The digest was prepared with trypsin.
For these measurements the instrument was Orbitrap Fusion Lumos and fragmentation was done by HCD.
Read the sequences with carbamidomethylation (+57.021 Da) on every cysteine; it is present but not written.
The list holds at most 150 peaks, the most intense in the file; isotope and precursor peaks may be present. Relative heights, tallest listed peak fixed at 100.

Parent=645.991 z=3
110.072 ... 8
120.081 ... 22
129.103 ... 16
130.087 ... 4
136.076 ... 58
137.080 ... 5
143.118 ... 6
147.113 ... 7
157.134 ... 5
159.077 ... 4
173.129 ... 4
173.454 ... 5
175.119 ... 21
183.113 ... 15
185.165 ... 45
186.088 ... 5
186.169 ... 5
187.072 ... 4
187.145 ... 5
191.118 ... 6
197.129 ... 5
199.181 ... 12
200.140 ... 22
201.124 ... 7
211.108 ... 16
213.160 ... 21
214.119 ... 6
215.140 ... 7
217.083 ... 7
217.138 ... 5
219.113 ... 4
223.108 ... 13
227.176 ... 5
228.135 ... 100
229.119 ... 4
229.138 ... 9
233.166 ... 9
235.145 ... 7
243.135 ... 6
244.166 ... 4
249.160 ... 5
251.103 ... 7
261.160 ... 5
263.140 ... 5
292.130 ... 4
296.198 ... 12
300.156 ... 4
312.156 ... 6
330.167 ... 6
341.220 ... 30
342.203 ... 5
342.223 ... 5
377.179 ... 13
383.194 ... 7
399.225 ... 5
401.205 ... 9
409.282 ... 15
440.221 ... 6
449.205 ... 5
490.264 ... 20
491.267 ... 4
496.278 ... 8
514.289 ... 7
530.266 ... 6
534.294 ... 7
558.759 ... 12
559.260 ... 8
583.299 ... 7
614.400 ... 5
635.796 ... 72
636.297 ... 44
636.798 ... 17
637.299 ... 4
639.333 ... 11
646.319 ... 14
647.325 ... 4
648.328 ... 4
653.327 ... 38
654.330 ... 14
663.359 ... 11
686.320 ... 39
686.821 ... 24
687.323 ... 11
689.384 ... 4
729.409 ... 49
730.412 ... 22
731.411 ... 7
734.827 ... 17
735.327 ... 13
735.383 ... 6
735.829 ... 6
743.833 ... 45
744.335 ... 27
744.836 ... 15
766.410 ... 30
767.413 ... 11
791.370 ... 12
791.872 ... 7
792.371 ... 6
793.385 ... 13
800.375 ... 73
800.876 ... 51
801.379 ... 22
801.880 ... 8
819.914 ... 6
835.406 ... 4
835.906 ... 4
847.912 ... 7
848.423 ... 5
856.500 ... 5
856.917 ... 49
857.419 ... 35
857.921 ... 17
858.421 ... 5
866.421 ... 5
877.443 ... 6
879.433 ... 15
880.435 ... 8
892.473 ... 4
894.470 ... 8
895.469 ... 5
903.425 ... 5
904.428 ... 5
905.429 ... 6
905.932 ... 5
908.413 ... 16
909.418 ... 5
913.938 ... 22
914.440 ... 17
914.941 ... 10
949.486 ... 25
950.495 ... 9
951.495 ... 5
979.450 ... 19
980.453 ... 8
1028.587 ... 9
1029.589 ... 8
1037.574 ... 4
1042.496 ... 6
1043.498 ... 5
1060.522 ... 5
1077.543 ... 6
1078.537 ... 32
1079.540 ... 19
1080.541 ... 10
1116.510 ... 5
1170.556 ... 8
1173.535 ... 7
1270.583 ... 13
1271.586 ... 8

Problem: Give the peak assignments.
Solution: 175.12 y1 +R; 377.18 y3 +SD; 490.26 y4 +I; 653.33 y5 +Y; 766.41 y6 +L; 894.47 y7 +Q; 663.36 b6; 879.43 b8 +TD; 440.22 b8++; 1042.50 b9 +Y; 1170.56 b10 +Q; 877.44 y7-NH3; 903.43 y15-NH3++; 110.07 imm. H; 136.08 imm. Y; 137.08 imm. Y M+1; 491.27 y4 M+1; 654.33 y5 M+1; 767.41 y6 M+1; 880.44 b8 M+1; 895.47 y7 M+1; 1043.50 b9 M+1

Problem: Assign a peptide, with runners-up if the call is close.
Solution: LHNQGITDYQLYISDR [0.98]
Likely also present: VIEGYPVLMNR (2+, m/z 645.85): 213.16 b2; 342.20 b3; 399.23 b4; 729.41 y6; 892.47 y7; 1078.54 y9